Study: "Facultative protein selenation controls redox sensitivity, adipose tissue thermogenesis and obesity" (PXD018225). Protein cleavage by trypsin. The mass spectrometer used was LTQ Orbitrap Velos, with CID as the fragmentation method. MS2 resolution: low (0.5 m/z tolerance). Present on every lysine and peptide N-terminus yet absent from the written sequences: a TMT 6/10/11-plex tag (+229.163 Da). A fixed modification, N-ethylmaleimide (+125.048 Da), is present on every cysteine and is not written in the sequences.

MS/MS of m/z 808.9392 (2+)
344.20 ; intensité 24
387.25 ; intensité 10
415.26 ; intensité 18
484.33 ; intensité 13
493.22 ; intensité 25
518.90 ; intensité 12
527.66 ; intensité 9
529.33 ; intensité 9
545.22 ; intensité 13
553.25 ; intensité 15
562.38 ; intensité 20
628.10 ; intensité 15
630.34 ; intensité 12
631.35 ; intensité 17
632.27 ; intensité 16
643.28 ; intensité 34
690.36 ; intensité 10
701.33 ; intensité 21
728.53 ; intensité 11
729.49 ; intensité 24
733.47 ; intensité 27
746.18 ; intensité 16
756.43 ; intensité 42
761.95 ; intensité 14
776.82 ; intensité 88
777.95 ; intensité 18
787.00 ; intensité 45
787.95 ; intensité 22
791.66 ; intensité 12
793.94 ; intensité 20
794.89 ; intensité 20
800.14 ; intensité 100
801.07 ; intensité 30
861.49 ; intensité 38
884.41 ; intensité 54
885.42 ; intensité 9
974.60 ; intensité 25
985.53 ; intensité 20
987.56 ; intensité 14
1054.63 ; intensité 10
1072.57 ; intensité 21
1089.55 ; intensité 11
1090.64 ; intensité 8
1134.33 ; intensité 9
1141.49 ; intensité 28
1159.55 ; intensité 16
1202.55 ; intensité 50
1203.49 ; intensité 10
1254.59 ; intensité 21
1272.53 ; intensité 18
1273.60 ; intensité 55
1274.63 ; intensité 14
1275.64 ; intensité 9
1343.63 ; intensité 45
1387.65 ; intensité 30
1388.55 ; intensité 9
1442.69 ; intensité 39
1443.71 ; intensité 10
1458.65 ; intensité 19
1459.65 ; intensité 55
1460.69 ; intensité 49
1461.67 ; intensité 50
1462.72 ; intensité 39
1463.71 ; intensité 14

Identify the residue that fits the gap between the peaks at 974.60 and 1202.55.
Observed difference: 227.95. Matching residue: cysteine (C) with N-ethylmaleimide. Residue mass: 228.06.

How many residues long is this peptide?
Length: 12 residues.

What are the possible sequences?
NACLQTSSLAVR
ID confidence: secure, 99%

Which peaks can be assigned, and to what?
344.20: b1, 387.25: a2, 415.26: b2, 545.22: y5, 643.28: b3, 733.47: y7, 756.43: b4, 800.14: prec-H2O++, 861.49: y8, 884.41: b5, 885.42: b5 isotope, 974.60: y9, 985.53: b6, 1072.57: b7, 1141.49: b8-H2O, 1159.55: b8, 1202.55: y10, 1203.49: y10 isotope, 1254.59: b9-H2O, 1272.53: b9, 1273.60: y11, 1274.63: y11 isotope, 1343.63: b10, 1442.69: b11, 1443.71: b11 isotope

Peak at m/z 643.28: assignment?
Ion: b3. m/z: 643.28. Corresponds to the first 3 residues (NAC), charge 1+.

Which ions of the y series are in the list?
y5, y7, y8, y9, y10 and y11.

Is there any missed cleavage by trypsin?
No missed cleavages.

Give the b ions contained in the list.
b1, b2, b3, b4, b5, b6, b7, b8, b9, b10 and b11.